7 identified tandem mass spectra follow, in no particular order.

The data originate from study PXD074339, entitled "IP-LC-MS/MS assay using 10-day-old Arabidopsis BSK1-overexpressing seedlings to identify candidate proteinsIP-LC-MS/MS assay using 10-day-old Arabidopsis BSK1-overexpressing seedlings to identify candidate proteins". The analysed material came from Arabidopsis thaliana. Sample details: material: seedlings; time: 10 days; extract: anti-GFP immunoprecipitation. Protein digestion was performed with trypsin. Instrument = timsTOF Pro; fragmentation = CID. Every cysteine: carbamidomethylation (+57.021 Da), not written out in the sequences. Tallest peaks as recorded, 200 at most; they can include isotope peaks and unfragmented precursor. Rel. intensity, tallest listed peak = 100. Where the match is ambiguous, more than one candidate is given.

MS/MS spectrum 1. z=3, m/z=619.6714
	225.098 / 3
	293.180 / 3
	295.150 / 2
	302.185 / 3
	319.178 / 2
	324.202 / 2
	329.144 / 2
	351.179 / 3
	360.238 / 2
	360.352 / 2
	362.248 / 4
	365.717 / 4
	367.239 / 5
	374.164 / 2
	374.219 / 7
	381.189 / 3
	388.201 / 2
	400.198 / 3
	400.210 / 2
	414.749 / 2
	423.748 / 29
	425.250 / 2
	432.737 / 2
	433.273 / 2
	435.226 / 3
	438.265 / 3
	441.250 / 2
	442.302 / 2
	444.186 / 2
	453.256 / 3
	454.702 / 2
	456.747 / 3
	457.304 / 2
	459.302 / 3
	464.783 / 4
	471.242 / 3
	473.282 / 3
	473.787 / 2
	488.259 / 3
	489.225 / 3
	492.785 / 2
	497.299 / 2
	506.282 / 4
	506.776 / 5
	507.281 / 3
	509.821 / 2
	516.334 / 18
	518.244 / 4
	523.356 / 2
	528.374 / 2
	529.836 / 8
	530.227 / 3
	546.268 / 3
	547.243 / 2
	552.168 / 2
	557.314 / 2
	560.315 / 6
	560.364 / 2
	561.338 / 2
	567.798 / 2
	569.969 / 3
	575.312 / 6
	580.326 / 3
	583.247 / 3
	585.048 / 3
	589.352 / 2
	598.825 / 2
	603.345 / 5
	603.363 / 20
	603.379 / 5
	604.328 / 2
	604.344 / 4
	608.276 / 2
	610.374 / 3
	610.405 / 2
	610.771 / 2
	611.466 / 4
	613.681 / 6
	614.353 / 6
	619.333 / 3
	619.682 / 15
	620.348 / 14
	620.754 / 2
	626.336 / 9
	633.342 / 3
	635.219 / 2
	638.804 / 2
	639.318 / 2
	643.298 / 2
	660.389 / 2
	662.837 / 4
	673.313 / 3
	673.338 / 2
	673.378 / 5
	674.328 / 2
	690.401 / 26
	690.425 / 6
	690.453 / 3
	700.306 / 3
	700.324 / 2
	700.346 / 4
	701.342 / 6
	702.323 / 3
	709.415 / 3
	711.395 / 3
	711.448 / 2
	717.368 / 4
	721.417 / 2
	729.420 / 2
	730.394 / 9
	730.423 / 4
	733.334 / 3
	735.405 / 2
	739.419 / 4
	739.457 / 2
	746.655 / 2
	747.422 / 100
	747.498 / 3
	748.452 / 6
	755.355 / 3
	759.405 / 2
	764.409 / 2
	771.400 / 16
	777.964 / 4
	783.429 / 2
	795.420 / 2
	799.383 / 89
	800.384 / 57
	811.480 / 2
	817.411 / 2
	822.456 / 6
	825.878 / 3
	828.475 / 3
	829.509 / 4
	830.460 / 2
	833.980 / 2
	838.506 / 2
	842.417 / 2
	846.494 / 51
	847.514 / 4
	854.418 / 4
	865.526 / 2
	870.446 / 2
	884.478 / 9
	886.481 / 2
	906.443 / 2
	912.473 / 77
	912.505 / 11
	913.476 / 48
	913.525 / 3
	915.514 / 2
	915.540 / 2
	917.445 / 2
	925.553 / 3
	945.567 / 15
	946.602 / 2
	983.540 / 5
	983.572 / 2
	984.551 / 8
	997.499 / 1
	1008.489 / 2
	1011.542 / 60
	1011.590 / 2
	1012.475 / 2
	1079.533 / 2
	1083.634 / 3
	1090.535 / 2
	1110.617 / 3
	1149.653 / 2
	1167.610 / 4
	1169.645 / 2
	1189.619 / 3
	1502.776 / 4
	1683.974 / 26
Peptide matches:
1. (+42.01)-MESRPGVLVVGSSGVGKR | high
PTMs: acetylation on the N-terminus
Monoisotopic mass: 1855.9938 Da
Precursor mass error: -0.8 ppm
Matched intensity: 65%
Identified fragments: 360.238 y(3); 459.302 y(4); 516.334 y(5); 603.363 y(6); 302.185 y(6)^2; 690.401 y(7); 747.422 y(8); 374.219 y(8)^2; 846.494 y(9); 423.748 y(9)^2; 945.567 y(10); 473.282 y(10)^2; 529.836 y(11)^2; 777.964 y(16)^2; 1683.974 y(17); 643.298 b(5); 700.306 b(6); 799.383 b(7); 400.198 b(7)^2; 912.473 b(8); 456.747 b(8)^2; 1011.542 b(9); 506.282 b(9)^2; 1110.617 b(10); 1167.610 b(11); 293.180 y(6)-H2O^2; 673.378 y(7)-NH3; 729.420 y(8)-H2O; 730.394 y(8)-NH3; 828.475 y(9)-H2O; 414.749 y(9)-H2O^2; 833.980 y(17)-NH3^2; 575.312 b(11)-H2O^2; 662.837 b(13)-NH3^2; 884.478 a(8); 983.540 a(9); 613.681 precursor-H2O^3; 619.682 precursor^3; 367.239 int(PGVL); 473.787 y(10)^2 iso1; 800.384 b(7) iso1; 913.476 b(8) iso1

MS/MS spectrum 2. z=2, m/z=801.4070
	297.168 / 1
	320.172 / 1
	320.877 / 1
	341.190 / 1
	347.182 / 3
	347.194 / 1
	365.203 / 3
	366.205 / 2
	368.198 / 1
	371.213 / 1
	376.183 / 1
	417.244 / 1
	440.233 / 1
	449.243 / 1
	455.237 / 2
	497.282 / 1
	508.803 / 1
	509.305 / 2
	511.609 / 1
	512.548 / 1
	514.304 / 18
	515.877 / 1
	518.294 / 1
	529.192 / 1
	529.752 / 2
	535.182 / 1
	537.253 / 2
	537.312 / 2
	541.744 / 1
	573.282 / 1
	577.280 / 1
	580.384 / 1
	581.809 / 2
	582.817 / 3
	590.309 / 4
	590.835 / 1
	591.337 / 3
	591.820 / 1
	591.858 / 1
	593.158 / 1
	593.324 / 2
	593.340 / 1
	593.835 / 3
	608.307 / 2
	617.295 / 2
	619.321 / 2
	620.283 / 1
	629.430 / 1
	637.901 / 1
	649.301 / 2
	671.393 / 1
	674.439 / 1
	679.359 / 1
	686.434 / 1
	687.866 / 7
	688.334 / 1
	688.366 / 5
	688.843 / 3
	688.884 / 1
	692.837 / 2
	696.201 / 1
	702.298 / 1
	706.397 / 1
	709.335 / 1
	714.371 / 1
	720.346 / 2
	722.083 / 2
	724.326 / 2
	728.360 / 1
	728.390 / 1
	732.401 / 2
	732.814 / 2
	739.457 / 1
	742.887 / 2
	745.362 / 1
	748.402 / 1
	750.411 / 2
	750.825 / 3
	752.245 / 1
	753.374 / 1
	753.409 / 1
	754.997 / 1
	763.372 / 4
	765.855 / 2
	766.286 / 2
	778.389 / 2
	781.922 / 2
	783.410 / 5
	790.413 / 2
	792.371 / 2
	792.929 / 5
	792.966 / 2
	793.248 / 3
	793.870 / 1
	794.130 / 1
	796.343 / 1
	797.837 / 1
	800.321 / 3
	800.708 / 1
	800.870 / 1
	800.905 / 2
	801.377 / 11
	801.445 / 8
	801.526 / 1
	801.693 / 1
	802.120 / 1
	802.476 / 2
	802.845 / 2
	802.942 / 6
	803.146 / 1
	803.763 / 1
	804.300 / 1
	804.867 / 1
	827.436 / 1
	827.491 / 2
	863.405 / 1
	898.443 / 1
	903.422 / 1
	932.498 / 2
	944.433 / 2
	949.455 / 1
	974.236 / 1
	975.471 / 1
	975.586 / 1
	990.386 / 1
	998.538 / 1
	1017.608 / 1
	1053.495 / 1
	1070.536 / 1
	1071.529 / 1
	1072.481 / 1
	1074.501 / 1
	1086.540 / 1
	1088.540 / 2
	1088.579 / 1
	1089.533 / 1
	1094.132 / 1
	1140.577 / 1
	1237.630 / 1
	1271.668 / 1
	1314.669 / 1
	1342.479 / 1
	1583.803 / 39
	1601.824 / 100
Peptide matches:
1. QVHPDKNPGDPQAAK | fairly high
PTMs: none
Monoisotopic mass: 1600.7958 Da
Precursor mass error: +2.3 ppm
Matched intensity: 39%
Identified fragments: 417.244 y(4); 514.304 y(5); 783.410 y(8); 1140.577 y(11); 1237.630 y(12); 619.321 y(12)^2; 365.203 b(3); 577.280 b(5); 1088.540 b(10); 692.837 b(13)^2; 728.360 b(14)^2; 497.282 y(5)-NH3; 440.233 y(9)-H2O^2; 728.390 y(14)-H2O^2; 347.182 b(3)-H2O; 1601.824 precursor; 366.205 b(3) iso1

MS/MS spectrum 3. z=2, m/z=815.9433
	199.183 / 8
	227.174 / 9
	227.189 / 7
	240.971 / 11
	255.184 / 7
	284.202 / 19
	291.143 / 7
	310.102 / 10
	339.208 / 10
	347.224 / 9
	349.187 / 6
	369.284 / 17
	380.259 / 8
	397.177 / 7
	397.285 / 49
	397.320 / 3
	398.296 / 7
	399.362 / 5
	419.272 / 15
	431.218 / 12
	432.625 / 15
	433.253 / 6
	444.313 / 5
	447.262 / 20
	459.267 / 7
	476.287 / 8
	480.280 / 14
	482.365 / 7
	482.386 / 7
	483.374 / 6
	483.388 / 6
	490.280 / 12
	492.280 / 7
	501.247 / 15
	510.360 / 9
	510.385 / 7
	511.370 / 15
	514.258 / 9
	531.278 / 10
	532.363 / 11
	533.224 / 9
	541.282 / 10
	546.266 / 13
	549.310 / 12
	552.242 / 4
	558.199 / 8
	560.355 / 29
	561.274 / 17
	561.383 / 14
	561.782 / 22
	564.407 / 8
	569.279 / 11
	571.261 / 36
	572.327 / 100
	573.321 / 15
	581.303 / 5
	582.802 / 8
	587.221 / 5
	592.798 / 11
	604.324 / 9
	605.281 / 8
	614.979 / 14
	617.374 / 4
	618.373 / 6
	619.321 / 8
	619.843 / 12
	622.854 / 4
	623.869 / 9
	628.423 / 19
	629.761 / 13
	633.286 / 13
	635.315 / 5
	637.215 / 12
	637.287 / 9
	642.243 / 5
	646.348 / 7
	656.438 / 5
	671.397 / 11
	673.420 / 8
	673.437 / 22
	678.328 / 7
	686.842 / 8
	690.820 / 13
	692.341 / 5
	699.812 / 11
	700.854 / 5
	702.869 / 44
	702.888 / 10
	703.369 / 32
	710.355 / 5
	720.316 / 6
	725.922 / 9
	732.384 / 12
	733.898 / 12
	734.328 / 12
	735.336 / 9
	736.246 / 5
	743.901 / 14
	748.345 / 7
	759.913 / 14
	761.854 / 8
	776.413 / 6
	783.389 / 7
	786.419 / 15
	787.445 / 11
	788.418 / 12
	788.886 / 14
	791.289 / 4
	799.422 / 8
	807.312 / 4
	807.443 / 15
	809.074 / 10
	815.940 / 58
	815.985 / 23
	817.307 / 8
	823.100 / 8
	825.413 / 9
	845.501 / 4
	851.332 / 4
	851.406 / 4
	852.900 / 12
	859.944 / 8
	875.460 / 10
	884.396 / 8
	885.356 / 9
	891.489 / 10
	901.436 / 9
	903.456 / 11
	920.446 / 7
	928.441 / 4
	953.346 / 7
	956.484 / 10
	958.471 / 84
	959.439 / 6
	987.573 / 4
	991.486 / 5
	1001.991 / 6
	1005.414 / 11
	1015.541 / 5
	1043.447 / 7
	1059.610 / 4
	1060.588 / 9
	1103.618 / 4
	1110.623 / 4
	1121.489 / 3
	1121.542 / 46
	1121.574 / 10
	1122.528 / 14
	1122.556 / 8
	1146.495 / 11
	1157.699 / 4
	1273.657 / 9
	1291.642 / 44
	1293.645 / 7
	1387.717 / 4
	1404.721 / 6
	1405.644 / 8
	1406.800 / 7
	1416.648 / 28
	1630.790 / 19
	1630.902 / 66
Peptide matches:
1. IIIGLYGDDVPAGTAR | fairly high
PTMs: none
Monoisotopic mass: 1629.8726 Da
Precursor mass error: -0.4 ppm
Matched intensity: 32%
Identified fragments: 572.327 y(6); 671.397 y(7); 786.419 y(8); 901.436 y(9); 958.471 y(10); 1121.542 y(11); 561.274 y(11)^2; 1291.642 y(13); 1404.721 y(14); 702.869 y(14)^2; 227.174 b(2); 397.285 b(4); 510.360 b(5); 673.420 b(6); 845.501 b(8); 884.396 y(9)-NH3; 1387.717 y(14)-NH3; 199.183 a(2); 807.443 precursor-NH3^2; 1630.902 precursor; 284.202 int(IIG); 447.262 int(IGLY); 703.369 y(14)^2 iso1

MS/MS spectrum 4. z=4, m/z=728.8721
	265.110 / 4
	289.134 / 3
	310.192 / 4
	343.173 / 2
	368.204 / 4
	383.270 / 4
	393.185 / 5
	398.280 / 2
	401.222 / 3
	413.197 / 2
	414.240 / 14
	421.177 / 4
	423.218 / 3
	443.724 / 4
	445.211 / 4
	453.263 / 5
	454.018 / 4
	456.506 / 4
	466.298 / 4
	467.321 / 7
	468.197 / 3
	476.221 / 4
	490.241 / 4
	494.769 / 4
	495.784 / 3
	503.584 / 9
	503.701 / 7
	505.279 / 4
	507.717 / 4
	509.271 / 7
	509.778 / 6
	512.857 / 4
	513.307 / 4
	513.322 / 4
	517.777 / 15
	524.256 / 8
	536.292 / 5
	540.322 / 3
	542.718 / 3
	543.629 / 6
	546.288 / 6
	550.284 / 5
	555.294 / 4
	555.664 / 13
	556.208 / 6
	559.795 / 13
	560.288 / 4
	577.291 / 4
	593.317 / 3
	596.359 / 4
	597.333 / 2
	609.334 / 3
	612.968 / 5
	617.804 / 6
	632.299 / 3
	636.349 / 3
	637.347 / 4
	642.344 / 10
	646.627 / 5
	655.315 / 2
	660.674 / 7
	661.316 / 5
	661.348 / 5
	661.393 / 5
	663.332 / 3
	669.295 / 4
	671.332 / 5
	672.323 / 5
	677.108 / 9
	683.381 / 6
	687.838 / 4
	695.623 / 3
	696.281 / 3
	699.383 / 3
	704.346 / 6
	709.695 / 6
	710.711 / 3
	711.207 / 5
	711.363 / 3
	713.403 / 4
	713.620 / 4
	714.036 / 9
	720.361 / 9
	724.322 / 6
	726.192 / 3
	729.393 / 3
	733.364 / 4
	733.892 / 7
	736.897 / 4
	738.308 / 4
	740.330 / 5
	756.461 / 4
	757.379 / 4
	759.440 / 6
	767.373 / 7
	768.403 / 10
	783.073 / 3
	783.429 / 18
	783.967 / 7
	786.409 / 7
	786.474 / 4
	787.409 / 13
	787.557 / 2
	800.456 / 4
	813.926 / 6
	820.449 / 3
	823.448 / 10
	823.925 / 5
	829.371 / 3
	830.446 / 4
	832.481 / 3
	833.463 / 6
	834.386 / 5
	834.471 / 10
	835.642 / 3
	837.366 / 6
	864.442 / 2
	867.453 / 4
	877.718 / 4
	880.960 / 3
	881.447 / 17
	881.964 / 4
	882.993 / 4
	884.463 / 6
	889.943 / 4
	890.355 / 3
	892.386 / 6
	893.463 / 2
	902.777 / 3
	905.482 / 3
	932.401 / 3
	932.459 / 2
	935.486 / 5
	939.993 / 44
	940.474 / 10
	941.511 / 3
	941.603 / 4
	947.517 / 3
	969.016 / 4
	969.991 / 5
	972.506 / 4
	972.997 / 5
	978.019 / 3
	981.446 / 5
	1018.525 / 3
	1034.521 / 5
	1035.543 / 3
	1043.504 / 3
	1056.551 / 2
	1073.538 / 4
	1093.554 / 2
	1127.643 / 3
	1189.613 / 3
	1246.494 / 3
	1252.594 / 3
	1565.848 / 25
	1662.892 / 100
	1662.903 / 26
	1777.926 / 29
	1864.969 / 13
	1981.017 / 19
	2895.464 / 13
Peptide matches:
1. DGKLVESGFTTDPVTIENKGSTPQTYK | fairly high
PTMs: none
Monoisotopic mass: 2911.4451 Da
Precursor mass error: +4.9 ppm
Matched intensity: 36%
Identified fragments: 636.349 y(5); 881.447 y(8); 505.279 y(9)^2; 733.892 y(13)^2; 1565.848 y(14); 783.429 y(14)^2; 1662.892 y(15); 1777.926 y(16); 593.317 y(16)^3; 939.993 y(17)^2; 660.674 y(18)^3; 709.695 y(19)^3; 414.240 b(4); 513.307 b(5); 642.344 b(6); 786.409 b(8); 1034.521 b(10); 517.777 b(10)^2; 720.361 y(6)-NH3; 617.804 y(11)-H2O^2; 823.448 y(15)-NH3^2; 880.960 y(16)-NH3^2; 711.363 b(7)-H2O; 768.403 b(8)-H2O; 393.185 int(QTY); 398.280 int(GKLV); 421.177 int(ESGF)

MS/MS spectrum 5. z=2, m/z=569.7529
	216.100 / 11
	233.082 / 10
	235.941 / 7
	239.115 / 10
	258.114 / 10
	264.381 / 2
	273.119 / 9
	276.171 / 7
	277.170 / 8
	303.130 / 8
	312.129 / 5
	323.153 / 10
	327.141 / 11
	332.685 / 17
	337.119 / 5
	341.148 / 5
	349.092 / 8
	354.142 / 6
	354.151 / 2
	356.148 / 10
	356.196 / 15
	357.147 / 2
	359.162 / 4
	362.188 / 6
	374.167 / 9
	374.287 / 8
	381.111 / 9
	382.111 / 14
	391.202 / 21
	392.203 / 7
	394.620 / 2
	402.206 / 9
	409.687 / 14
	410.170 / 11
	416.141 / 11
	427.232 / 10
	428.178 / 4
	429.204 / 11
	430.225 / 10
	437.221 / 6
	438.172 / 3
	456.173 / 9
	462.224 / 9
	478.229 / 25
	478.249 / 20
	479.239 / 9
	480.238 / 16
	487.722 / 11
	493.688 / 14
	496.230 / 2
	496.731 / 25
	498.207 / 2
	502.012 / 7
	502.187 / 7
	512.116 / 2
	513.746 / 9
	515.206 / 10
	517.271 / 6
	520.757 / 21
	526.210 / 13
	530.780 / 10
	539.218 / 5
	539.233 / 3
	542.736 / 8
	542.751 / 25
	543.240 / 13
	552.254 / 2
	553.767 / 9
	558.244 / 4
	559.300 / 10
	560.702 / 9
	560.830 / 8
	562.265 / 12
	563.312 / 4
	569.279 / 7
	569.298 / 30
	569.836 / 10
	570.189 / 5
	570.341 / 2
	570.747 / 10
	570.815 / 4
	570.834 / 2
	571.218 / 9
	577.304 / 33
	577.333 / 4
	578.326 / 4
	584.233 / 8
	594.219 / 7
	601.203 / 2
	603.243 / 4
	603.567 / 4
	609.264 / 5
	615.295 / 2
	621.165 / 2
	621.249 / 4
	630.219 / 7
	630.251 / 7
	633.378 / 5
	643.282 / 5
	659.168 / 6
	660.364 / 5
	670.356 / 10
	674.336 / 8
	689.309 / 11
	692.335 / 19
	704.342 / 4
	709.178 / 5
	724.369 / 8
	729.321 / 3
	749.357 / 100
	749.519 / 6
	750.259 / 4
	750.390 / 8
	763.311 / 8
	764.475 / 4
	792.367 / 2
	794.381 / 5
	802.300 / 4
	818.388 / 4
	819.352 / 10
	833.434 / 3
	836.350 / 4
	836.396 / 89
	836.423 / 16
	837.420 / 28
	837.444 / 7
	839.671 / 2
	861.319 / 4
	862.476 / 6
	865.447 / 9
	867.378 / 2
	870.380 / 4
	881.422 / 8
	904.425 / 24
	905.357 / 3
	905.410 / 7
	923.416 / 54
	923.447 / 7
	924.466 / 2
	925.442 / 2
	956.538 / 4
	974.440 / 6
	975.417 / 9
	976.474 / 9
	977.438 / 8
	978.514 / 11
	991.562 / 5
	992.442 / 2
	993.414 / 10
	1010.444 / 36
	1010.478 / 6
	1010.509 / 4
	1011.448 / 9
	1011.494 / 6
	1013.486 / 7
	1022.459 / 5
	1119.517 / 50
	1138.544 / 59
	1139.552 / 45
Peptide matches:
1. GASSSGDVSDTR | high
PTMs: none
Monoisotopic mass: 1137.4898 Da
Precursor mass error: +1.3 ppm
Matched intensity: 32%
Identified fragments: 276.171 y(2); 391.202 y(3); 478.229 y(4); 577.304 y(5); 692.335 y(6); 749.357 y(7); 836.396 y(8); 923.416 y(9); 1010.444 y(10); 216.100 b(3); 303.130 b(4); 374.167 y(3)-NH3; 559.300 y(5)-H2O; 818.388 y(8)-H2O; 819.352 y(8)-NH3; 409.687 y(8)-H2O^2; 410.170 y(8)-NH3^2; 905.410 y(9)-H2O; 992.442 y(10)-H2O; 993.414 y(10)-NH3; 496.731 y(10)-H2O^2; 643.282 b(8)-H2O; 359.162 int(SGDV); 392.203 y(3) iso1; 1011.448 y(10) iso1

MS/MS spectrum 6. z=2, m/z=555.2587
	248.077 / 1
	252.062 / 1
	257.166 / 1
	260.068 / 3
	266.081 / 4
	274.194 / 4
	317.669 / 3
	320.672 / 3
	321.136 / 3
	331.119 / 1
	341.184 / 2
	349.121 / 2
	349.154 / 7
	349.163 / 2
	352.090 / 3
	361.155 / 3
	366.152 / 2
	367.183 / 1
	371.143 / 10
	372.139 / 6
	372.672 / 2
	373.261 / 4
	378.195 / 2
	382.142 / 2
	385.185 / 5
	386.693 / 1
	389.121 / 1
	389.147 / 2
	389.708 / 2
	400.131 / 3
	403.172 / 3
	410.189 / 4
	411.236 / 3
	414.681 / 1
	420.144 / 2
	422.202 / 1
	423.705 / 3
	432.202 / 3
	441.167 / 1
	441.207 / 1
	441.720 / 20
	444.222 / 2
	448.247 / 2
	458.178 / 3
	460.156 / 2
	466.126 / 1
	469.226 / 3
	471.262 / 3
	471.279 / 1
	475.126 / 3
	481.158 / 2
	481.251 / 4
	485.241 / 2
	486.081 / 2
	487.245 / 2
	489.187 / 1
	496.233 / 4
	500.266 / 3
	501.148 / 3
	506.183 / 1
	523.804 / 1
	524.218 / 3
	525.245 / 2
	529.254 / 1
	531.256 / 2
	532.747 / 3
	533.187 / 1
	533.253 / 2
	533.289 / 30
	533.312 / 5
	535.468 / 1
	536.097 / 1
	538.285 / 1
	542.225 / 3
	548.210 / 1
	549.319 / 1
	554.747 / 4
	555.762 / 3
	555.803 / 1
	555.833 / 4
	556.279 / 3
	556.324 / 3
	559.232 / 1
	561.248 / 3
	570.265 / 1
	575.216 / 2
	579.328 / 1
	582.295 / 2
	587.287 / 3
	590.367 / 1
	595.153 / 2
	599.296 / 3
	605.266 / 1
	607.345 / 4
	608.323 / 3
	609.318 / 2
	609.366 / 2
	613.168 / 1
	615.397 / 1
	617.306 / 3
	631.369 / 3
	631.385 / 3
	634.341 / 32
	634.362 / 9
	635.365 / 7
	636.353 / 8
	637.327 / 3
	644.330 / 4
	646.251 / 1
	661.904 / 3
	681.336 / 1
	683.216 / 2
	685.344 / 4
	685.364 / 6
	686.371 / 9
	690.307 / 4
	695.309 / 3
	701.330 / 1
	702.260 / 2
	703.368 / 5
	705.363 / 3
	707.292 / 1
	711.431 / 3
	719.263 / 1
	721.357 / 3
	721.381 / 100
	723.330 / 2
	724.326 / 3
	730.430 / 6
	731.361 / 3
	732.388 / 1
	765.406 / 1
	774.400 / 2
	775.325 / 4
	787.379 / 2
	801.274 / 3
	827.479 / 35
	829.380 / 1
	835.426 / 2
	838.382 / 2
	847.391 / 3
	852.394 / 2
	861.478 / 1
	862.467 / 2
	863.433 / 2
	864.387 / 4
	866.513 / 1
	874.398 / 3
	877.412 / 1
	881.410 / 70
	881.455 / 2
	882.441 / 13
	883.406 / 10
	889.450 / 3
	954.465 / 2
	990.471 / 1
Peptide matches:
1. EVCSTCVVR | fairly high
PTMs: only the fixed ones
Monoisotopic mass: 1108.5005 Da
Precursor mass error: +2.1 ppm
Matched intensity: 26%
Identified fragments: 373.261 y(3); 533.289 y(4); 634.341 y(5); 317.669 y(5)^2; 721.357 y(6); 881.410 y(7); 441.207 y(7)^2; 389.147 b(3); 257.166 y(2)-NH3; 617.306 y(5)-NH3; 703.368 y(6)-H2O; 864.387 y(7)-NH3; 432.202 y(7)-H2O^2; 371.143 b(3)-H2O; 458.178 b(4)-H2O; 559.232 b(5)-H2O; 719.263 b(6)-H2O; 361.155 a(3); 349.121 int(CST)

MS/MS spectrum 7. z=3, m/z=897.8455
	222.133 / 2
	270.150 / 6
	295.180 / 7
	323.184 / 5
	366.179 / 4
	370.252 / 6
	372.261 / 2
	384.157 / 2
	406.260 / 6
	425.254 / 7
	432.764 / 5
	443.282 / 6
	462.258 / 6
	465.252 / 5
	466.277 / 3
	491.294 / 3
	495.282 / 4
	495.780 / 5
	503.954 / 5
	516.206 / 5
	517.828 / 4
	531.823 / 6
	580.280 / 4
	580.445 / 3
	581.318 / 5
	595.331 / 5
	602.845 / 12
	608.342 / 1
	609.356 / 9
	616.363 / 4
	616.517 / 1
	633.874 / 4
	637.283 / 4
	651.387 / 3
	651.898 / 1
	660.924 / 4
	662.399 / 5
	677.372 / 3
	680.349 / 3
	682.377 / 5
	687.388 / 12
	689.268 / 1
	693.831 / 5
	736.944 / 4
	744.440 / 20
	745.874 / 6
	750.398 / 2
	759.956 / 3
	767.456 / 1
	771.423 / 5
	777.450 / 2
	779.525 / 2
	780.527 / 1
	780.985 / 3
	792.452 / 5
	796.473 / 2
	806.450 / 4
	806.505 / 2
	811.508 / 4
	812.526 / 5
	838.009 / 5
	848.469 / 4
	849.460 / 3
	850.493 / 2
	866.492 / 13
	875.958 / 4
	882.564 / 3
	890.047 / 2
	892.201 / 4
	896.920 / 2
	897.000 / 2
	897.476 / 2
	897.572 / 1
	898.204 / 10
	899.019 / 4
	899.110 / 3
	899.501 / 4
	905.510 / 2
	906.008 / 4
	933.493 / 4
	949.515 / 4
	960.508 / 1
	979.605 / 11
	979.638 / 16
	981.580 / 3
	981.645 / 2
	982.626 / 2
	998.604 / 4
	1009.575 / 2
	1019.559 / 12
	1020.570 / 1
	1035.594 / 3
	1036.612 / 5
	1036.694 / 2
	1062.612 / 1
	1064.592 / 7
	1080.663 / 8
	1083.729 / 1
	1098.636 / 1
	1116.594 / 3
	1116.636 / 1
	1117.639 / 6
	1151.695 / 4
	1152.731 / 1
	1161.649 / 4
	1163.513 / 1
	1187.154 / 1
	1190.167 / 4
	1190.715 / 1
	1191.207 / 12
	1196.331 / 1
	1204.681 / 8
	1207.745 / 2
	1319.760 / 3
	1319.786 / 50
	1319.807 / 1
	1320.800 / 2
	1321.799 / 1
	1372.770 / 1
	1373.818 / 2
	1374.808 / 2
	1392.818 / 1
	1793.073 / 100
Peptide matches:
1. LAKGPGGDVAPVAAPAPAATPAPTAAVPKK | fairly high
PTMs: none
Monoisotopic mass: 2690.5119 Da
Precursor mass error: +1.0 ppm
Matched intensity: 27%
Identified fragments: 372.261 y(3); 811.508 y(8); 406.260 y(8)^2; 882.564 y(9); 979.605 y(10); 1080.663 y(11); 1151.695 y(12); 1319.760 y(14); 744.440 y(16)^2; 998.604 y(22)^2; 1161.649 y(26)^2; 1190.167 y(27)^2; 370.252 b(4); 866.492 b(10); 1062.612 b(12); 1204.681 b(14); 602.845 b(14)^2; 1372.770 b(16); 806.450 b(19)^2; 905.510 b(21)^2; 432.764 y(9)-H2O^2; 531.823 y(11)-H2O^2; 651.387 y(14)-H2O^2; 1373.818 y(15)-NH3; 687.388 y(15)-NH3^2; 771.423 y(17)-NH3^2; 848.469 b(10)-H2O; 849.460 b(10)-NH3; 1116.594 b(13)-NH3; 270.150 int(ATP); 906.008 b(21)^2 iso1